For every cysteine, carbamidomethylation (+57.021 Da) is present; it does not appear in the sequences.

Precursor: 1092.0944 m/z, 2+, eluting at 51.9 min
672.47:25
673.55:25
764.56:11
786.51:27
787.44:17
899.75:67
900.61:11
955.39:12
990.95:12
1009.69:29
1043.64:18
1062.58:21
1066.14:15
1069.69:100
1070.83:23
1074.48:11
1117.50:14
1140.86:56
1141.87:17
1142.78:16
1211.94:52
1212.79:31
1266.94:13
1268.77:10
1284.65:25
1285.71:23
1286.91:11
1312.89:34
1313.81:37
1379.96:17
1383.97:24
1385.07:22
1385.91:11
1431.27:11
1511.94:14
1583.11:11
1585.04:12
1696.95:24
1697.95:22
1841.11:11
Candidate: NATTVNAQATAAGIIIEQAAVR, firm, 99%
Formula: C92H159N29O32
Precursor error: +1.7 ppm
Backbone bonds with an ion: 10 of 21
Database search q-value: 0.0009
Protein: Leucine-binding protein domain-containing protein (ACA1_279470, L8H749)
Residues: 520-541
Taxon: Acanthamoeba castellanii
Measured neutral mass: 2182.174 Da
Order not fixed by the main ion series: N1-V5, G13-I14, I16-R22
Annotated peaks:
672.47:25 b7
673.55:25 unknown
764.56:11 unknown
786.51:27 y7
787.44:17 y7 isotope
899.75:67 y8
900.61:11 y8 isotope
955.39:12 b10-NH3
990.95:12 unknown
1009.69:29 unknown
1043.64:18 b11
1062.58:21 unknown
1066.14:15 unknown
1069.69:100 y10
1070.83:23 y10 isotope
1074.48:11 unknown
1117.50:14 unknown
1140.86:56 y11
1141.87:17 y11 isotope
1142.78:16 unknown
1211.94:52 y12
1212.79:31 y12 isotope
1266.94:13 unknown
1268.77:10 unknown
1284.65:25 b14
1285.71:23 b14 isotope
1286.91:11 unknown
1312.89:34 y13
1313.81:37 unknown
1379.96:17 b15-H2O
1383.97:24 y14
1385.07:22 y14 isotope
1385.91:11 unknown
1431.27:11 unknown
1511.94:14 y15
1583.11:11 y16
1585.04:12 unknown
1696.95:24 y17
1697.95:22 y17 isotope
1841.11:11 unknown

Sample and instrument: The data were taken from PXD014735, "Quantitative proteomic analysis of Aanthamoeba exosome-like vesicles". This sample is of Acanthamoeba castellanii origin. Conditions of this sample: strain: ATCC 30010; material: extracellular vesicles from culture supernatant; medium: PYG medium (proteose peptone yeast extract glucose); extract: exosome-like vesicle protein, trypsin digest, desalted. The protease used was trypsin. The spectra come from LTQ Orbitrap, and fragmentation was by CID. The fragment scans are low resolution (about ±0.5 m/z).